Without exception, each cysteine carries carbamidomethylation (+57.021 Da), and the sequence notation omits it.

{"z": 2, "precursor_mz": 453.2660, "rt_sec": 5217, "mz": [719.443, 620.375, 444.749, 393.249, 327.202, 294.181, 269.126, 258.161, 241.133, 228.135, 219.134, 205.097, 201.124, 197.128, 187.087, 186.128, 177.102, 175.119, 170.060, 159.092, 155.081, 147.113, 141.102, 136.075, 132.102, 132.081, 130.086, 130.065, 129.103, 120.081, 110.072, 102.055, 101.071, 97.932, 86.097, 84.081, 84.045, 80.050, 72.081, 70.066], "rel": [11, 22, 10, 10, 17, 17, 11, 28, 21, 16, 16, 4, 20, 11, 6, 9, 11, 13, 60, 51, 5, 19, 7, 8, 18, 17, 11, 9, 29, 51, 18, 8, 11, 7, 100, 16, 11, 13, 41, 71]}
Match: WVVQVFK
Posterior probability: 0.99
Mass error: +0.4 ppm; Intensity explained: 43%; Stretches of unproven order: V3-Q4
Fragment annotation: 147.113 is y1, 294.181 is y2, 393.249 is y3, 620.375 is y5, 719.443 is y6, 129.103 is y1-H2O, 130.086 is y1-NH3, 258.161 is a2, 444.749 is prec-NH3^2+, 327.202 is internal VVQ, 72.081 is V immonium, 84.045 is Q-NH3 immonium, 84.081 is K-NH3 immonium, 101.071 is Q immonium, 120.081 is F immonium, 159.092 is W immonium

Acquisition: Biological source: Nematostella vectensis. Digestion was done with trypsin. Run on Q Exactive, fragmented with HCD.